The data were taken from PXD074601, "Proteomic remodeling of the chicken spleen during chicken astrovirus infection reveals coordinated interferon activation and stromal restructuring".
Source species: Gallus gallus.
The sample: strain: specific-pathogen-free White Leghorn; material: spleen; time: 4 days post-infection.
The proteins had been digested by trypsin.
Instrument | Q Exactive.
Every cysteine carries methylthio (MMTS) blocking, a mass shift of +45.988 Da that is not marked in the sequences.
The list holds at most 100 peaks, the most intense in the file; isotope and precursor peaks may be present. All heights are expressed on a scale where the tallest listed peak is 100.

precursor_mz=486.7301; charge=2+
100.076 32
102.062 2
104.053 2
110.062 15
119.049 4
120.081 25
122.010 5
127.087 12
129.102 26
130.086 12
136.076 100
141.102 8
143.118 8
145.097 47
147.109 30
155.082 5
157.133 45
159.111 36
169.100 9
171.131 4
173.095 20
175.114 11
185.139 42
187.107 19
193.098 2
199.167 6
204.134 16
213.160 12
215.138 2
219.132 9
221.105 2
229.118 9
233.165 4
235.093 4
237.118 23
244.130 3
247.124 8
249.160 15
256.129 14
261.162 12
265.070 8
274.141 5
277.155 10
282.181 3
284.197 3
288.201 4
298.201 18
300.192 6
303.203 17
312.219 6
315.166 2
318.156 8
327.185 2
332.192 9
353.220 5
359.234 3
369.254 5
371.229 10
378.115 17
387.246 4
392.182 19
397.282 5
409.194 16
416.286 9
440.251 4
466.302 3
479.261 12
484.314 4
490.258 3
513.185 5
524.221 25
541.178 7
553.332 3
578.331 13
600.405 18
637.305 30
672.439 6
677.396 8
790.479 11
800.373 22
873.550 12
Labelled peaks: 409.19 (y3 +CIK), 524.22 (y4 +D), 637.31 (y5 +L), 800.37 (y6 +Y), 129.10 (y1-H2O), 130.09 (y1-NH3), 155.08 (b2-H2O), 145.10 (a2), 378.12 (internal-LDC), 392.18 (internal-YLD), 541.18 (internal-YLDC), 136.08 (immonium Y)
Likeliest peptide: ATYLDCIK
Certainty: confident, 99%
Modifications: only the fixed ones
Chemical formula: C42H69N9O13S2
Mass error: +0.0 ppm
Share of listed intensity explained: 31%
Bonds covered: 4 of 7
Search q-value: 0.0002
Observed mass: 971.446 Da
Likely co-fragmented peptide: VSSVLALVGK/2 at m/z 486.81, with 187.11 (b2), 204.13 (y2), 274.14 (b3), 303.20 (y3), 416.29 (y4), 600.41 (y6)